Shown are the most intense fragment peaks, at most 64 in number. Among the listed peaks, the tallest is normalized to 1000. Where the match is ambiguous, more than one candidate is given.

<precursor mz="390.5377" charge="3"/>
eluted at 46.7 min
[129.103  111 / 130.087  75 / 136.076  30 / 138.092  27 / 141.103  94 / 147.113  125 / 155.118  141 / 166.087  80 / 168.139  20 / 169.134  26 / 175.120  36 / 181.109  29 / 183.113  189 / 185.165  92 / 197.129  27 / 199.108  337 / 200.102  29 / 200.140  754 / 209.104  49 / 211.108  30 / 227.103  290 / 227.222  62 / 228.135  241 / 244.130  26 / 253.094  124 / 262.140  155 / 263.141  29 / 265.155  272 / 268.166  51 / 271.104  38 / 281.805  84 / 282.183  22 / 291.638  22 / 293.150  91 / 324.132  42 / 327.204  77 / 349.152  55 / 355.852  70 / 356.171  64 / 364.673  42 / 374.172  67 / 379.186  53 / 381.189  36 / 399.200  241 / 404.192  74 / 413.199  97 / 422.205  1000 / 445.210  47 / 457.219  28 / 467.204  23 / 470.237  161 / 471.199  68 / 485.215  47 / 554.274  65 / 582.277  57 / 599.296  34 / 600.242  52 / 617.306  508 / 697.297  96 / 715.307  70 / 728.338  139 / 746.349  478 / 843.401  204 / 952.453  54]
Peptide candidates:
#1 NLVPEFAHDK - confident, 99%
Precursor mass error: +3.1 ppm
Bonds covered: 8 of 9
Precursor neutral mass: 1168.591 Da
Termini: one end was not made by the enzyme
Order taken from the database: N1-L2
Assigned peaks: 129.103: y1-H2O+; 130.087: y1-NH3+; 147.113: y1+; 169.134: internal-VP-CO; 181.109: internal-AH-CO; 197.129: internal-VP; 199.108: internal-PE-CO; 200.102: y3++; 200.140: a2+; 209.104: internal-AH; 211.108: b2-NH3+; 227.103: internal-PE; 228.135: b2+; 244.130: y2-H2O+; 253.094: internal-HD; 262.140: y2+; 281.805: y7+++; 324.132: internal-AHD; 327.204: b3+; 356.171: internal-FAH; 364.673: y6-H2O++; 374.172: internal-PEF; 381.189: y3-H2O+; 399.200: y3+; 413.199: y7-H2O++; 422.205: y7++; 445.210: internal-PEFA; 470.237: y4+; 471.199: internal-FAHD; 485.215: internal-EFAH; 599.296: y5-H2O+; 617.306: y5+; 697.297: internal-PEFAHD; 728.338: y6-H2O+; 746.349: y6+; 843.401: y7+

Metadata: organism=Danio rerio. The study asks how the germline-specific cap-binding protein eIF4E1b stores and represses maternal mRNAs in zebrafish. Interaction partners were identified by anti-GFP immunoprecipitation with mass spectrometry from oocytes and embryos expressing GFP-tagged eIF4E1b or eIF4E1c, with wild-type lysates as bead controls. TMT proteomics of embryo stages and proteomics of mutant gonads were also performed. Protease used: trypsin. Fragment ions were generated by HCD.